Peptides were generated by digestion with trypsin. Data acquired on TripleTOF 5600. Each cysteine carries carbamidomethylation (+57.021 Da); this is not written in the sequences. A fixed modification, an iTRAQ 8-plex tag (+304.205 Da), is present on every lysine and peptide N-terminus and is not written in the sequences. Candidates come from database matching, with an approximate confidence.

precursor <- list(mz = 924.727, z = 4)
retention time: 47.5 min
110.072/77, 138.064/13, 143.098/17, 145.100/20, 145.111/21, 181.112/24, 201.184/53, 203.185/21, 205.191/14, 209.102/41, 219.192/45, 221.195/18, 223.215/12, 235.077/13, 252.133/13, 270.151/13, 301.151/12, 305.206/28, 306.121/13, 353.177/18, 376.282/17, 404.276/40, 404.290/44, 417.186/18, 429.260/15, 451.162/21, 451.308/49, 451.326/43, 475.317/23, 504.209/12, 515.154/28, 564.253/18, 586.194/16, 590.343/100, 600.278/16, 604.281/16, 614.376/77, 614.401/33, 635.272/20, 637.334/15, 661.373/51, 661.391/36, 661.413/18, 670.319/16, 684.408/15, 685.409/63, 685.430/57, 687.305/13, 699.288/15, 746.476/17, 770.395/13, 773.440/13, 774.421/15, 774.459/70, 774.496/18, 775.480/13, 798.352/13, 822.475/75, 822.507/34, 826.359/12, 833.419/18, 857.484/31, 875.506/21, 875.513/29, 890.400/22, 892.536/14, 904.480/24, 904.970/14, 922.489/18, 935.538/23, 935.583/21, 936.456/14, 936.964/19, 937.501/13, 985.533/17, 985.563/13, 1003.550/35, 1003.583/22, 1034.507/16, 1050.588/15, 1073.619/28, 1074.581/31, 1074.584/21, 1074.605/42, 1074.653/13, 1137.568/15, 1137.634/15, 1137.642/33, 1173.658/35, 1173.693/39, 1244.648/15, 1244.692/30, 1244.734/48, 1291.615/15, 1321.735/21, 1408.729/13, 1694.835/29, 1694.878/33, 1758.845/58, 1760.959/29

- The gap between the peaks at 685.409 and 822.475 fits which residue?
  They sit 137.066 apart, and that matches histidine (H) (residue mass 137.059).

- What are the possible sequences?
  VADALTQAVAHM(ox)DDLPTAM(ox)SALSDLHAYK (prob. 0.98)

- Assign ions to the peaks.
  y1 +K	451.326
y2 +Y	614.376
y3 +A	685.409
y4 +H	822.475
y6 +DL	1050.588
y7 +S	1137.634
y9 +AL	1321.735
y9++	661.373
b1 +V	404.276
b2 +A	475.317
b3 +D	590.343
b4 +A	661.391
b5 +L	774.459
b6 +T	875.513
b7 +Q	1003.583
b8 +A	1074.605
b9 +V	1173.693
b10 +A	1244.734
b14	1758.845
y14-NH3++	904.480
b7-H2O	985.563
a1	376.282
internal-TQA	301.151
internal-PTAM(ox)S	504.209
internal-HM(ox)DD	515.154
Imm-H	110.072

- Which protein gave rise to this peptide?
  Hemoglobin subunit alpha (HBA, P07405), residues 62 to 90 (other genes whose proteins hold it: 2).

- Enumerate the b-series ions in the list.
  b1, b2, b3, b4, b5, b6, b7, b8, b9, b10 and b14.